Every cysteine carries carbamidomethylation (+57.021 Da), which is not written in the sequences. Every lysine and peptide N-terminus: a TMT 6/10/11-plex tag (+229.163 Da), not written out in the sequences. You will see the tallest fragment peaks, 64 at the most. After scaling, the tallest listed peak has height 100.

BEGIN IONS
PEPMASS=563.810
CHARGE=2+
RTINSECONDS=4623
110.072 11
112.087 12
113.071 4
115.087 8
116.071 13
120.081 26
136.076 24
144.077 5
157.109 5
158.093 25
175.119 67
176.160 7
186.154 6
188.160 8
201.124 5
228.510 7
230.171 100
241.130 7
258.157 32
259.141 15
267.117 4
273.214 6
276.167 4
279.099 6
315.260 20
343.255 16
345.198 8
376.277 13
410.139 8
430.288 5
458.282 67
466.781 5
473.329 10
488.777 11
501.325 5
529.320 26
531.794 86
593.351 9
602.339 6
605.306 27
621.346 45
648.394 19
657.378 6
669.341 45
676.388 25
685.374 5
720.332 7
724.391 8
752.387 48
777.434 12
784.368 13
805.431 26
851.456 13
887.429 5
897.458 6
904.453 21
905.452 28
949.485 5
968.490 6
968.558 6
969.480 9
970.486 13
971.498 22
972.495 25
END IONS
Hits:
1. IDYMVTR | almost certain
Mods: only the fixed ones
Intensity explained: 51%
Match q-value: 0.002
From protein: U3 small nucleolar RNA-associated protein 20 (UTP20, P35194)
Protein positions: 2333-2339
Protein's organism: Saccharomyces cerevisiae
Precursor neutral mass: 1125.605 Da
Cleavage: one end was not made by the enzyme
What each peak is: 230.171 -> tag ion; 458.282 -> b2; 175.119 -> y1; 752.387 -> b4; 621.346 -> b3; 669.341 -> y5; 258.157 -> y2-H2O; 158.093 -> y1-NH3; 136.076 -> Y immonium; 315.260 -> a1; 343.255 -> b1; 259.141 -> y2-NH3; 784.368 -> y6; 851.456 -> b5; 112.087 -> R-NH3 immonium; 593.351 -> a3; 724.391 -> a4; 410.139 -> DYM internal; 430.288 -> a2; 157.109 -> y1-H2O; 276.167 -> y2

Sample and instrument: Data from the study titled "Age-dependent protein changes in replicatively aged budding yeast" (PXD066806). Sample origin: Saccharomyces cerevisiae. Peptides were produced with trypsin as the protease. The spectra were recorded on Q Exactive.